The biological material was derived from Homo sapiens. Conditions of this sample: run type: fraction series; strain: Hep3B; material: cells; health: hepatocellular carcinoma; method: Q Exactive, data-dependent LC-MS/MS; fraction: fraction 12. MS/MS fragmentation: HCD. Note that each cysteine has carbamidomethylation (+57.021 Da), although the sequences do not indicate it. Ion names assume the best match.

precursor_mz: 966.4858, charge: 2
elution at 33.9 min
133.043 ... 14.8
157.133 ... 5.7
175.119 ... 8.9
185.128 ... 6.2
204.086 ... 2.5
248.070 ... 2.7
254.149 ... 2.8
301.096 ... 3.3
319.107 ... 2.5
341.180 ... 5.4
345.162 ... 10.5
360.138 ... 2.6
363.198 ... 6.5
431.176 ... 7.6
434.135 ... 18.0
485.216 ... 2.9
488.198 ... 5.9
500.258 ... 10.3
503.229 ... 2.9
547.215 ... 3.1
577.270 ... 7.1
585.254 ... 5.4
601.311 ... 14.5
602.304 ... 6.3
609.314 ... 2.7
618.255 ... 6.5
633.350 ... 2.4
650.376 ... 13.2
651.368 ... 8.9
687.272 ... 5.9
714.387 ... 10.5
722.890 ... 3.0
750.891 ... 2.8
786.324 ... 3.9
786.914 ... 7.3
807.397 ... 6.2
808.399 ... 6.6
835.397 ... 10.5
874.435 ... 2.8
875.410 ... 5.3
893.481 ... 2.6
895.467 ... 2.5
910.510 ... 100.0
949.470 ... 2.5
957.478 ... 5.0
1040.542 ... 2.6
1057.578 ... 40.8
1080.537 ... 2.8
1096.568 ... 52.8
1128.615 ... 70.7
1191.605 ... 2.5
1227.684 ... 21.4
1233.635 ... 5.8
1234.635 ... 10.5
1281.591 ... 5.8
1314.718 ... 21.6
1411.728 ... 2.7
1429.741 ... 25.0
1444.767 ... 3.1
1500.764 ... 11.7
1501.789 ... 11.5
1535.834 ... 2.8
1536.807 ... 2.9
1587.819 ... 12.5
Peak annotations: y1 +R at 175.119, y3 +ST at 363.198, y4 +H at 500.258, y5 +T at 601.311, y6 +L at 714.387, y8 +PV at 910.510, y9 +F at 1057.578, y10 +A at 1128.615, y11 +V at 1227.684, y12 +S at 1314.718, y13 +D at 1429.741, y14++ +A at 750.891, y15 +S at 1587.819, b2 +AL at 185.128, b3 +C at 345.162, b5 +SA at 503.229, b6 +D at 618.255, y8-NH3 at 893.481, y9-NH3 at 1040.542, y13-H2O at 1411.728, b5-H2O at 485.216, b7-H2O at 687.272, a2 at 157.133, prec-H2O++ at 957.478, internal-CS at 248.070, internal-CSA-H2O at 301.096, internal-CSA at 319.107, internal-CSAD at 434.135, immonium C(cam) at 133.043
Peptide: ALCSADSVAFPVLTHSTR
Confidence in the match: confident
Not ruled out: nothing close
Modifications: only the fixed ones | Calculated monoisotopic mass: 1930.9571 Da | Error: -0.0 ppm | From protein: GTPase-activating protein and VPS9 domain-containing protein 1 (GAPVD1, Q14C86) | Position in protein: 1127-1144 | Measured neutral mass: 1930.957 Da | Residues the ladder does not order: A1-L2, P11-V12, S16-T17